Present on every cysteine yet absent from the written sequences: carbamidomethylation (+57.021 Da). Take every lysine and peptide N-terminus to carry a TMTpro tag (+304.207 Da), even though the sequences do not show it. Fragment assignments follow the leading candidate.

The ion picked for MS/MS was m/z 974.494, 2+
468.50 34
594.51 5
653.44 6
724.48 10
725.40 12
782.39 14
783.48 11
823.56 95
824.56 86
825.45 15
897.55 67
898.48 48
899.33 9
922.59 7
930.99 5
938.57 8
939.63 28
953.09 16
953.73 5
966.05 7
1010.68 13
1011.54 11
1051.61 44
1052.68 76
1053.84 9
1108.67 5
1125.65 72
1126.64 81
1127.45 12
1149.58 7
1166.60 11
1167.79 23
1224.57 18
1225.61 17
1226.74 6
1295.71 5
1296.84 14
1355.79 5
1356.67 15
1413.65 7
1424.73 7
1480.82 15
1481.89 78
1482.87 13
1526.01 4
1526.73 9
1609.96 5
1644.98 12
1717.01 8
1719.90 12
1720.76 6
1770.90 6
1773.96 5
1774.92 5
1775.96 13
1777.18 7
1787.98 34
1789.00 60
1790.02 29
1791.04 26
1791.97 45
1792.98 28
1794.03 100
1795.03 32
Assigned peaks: 724.48: y6, 823.56: y7 +V, 938.57: y8 +D, 1051.61: y9 +I, 1166.60: y10 +D, 1295.71: y11 +E, 1480.82: y13 +GQ, 468.50: b1 +Y, 653.44: b3 +GQ, 782.39: b4 +E, 897.55: b5 +D, 1010.68: b6 +I, 1125.65: b7 +D, 1224.57: b8 +V, 1355.79: b9 +M, 1526.01: b11 +GL, 1773.96: b13 +TF, 1149.58: y10-17, 1108.67: b7-17, 1609.96: b12-17, 898.48: b5+i, 1225.61: b8+i, 1774.92: b13+i
Peptide call: YGQEDIDVMGLTFR
Probability correct: 0.99
Mods: only the fixed ones; Elemental formula: C80[13C]7H135N19[15N]2O27S; Share of listed intensity explained: 34%; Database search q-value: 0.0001; Organism: Mus musculus; Measured neutral mass: 1946.973 Da

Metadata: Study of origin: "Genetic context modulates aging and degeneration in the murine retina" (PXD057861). The sample is from Mus musculus. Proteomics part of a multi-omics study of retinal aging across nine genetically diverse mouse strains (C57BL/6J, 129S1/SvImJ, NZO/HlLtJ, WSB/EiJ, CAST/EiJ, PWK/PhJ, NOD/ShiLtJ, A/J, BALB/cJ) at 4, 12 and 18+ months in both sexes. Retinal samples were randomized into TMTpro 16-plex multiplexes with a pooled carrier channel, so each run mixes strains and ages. Conditions of this sample: material: retina; mixed conditions: nine mouse strains at 4, 12 and 18 months, both sexes, plus pooled carrier channel. The digesting enzyme was trypsin. The measurements used Orbitrap Eclipse as the mass spectrometer and CID for fragmentation. Low-resolution MS/MS; allow 0.5 m/z on fragment masses.